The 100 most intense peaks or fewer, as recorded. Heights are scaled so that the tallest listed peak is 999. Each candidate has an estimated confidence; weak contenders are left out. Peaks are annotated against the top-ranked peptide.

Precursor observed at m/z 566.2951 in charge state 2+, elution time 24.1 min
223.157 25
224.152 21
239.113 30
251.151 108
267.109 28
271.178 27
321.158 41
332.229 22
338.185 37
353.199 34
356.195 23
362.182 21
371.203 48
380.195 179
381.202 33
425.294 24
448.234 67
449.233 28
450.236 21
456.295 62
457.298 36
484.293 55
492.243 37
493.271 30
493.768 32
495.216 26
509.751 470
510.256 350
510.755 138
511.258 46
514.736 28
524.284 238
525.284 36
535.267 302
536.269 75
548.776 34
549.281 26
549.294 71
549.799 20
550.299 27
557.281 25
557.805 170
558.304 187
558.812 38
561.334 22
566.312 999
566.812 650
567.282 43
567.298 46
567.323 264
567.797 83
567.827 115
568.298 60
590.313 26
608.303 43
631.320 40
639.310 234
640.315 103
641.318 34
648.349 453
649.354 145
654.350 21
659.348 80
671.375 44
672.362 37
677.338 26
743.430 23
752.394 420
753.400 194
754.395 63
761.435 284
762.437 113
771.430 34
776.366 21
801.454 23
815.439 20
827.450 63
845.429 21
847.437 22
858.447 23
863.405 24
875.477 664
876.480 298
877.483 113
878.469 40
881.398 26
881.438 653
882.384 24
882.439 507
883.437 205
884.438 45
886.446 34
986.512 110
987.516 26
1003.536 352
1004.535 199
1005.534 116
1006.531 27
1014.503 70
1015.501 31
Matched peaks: 338.185: y(2), 524.284: y(4), 639.310: y(5), 752.394: y(6), 881.438: y(7), 509.751: y(8)^2, 251.151: b(2), 380.195: b(3), 608.303: b(5), 321.158: y(2)-NH3, 362.182: b(3)-H2O, 223.157: a(2), 381.202: b(3)+i, 510.256: y(8)^2+i, 510.755: y(8)^2+2i, 511.258: y(8)^2+3i, 525.284: y(4)+i, 640.315: y(5)+i, 641.318: y(5)+2i, 753.400: y(6)+i, 882.439: y(7)+i, 883.437: y(7)+2i, 884.438: y(7)+3i
Peptide matches:
#1 LHEIDSVYR	0.99
Elemental formula: C50H78N14O16
Calculated monoisotopic mass: 1130.5720 Da
Mass error: +3.2 ppm
Matched intensity: 35%
Bond coverage: 6 of 8
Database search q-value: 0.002
Neutral mass: 1130.576 Da

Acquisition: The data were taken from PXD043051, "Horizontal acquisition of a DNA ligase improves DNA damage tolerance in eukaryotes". The origin of the sample is Adineta vaga. Recorded for this sample: material: whole animal soluble protein extract. Peptides were produced with trypsin as the protease. MS instrument: timsTOF Pro.